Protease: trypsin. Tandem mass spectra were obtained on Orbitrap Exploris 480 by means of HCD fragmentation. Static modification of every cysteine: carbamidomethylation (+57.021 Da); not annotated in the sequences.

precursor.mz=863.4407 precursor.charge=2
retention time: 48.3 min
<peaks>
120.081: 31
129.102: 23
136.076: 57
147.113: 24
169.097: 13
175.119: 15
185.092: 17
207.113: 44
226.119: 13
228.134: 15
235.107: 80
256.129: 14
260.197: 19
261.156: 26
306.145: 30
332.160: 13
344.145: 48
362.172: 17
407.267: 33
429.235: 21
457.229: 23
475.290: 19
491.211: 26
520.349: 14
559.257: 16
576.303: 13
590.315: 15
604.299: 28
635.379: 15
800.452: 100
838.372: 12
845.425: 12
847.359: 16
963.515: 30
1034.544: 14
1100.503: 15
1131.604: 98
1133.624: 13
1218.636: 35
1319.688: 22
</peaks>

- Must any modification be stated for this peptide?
  No modifications to list.

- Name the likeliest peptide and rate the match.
  1. YAATTSPAYPLDTLNK - 0.99

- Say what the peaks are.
  - y1, 147.113
- y2, 261.156
- y4, 475.290
- y5, 590.315
- y7, 800.452
- y8, 963.515
- y9, 1034.544
- y10, 1131.604
- y11, 1218.636
- y12, 1319.688
- b2, 235.107
- b3, 306.145
- y1-H2O, 129.102
- a2, 207.113
- internal PA, 169.097
- internal SP, 185.092
- internal LN, 228.134
- internal SPA, 256.129
- internal PAY, 332.160
- imm(Y), 136.076

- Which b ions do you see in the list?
  b2 and b3.